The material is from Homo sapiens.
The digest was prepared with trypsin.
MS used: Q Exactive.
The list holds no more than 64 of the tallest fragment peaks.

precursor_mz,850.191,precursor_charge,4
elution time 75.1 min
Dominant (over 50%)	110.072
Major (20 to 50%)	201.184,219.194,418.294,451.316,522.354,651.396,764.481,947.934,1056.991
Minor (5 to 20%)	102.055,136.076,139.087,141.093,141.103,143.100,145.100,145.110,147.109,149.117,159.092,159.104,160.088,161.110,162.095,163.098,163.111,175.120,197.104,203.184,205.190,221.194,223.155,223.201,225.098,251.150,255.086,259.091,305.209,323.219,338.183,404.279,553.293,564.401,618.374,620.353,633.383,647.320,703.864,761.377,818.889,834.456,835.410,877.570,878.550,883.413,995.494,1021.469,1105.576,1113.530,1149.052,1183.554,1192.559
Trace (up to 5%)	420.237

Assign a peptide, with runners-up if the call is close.
(itraq8)-LSDVDRDGMLDDEEFALASHLIEAK(itraq8)
Match confidence: firm

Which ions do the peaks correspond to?
102.055: imm E; 110.072: imm H; 197.104: int SH-CO; 223.155: int HL-CO; 225.098: int SH; 251.150: int HL; 259.091: int EE; 338.183: int SHL; 418.294: b(1); 451.316: y(1); 522.354: y(2); 553.293: b(7)++; 620.353: b(3); 633.383: y(3)-H2O; 647.320: b(9)++; 651.396: y(3); 703.864: b(10)++; 761.377: b(11)++; 764.481: y(4); 818.889: b(12)++; 834.456: b(5); 877.570: y(5); 883.413: b(13)++; 947.934: b(14)++; 1021.469: b(15)++; 1056.991: b(16)++; 1105.576: b(7); 1113.530: b(17)++; 1149.052: b(18)++; 1183.554: b(19)-H2O++; 1192.559: b(19)++

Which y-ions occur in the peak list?
y1, y2, y3, y4 and y5.

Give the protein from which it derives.
EH domain-containing protein 2 (EHD2, Q9NZN4), residues 492 to 516.

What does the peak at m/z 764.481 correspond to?
m/z 764.481 is y(4): the last 4 residues (IEAK), charge 1+.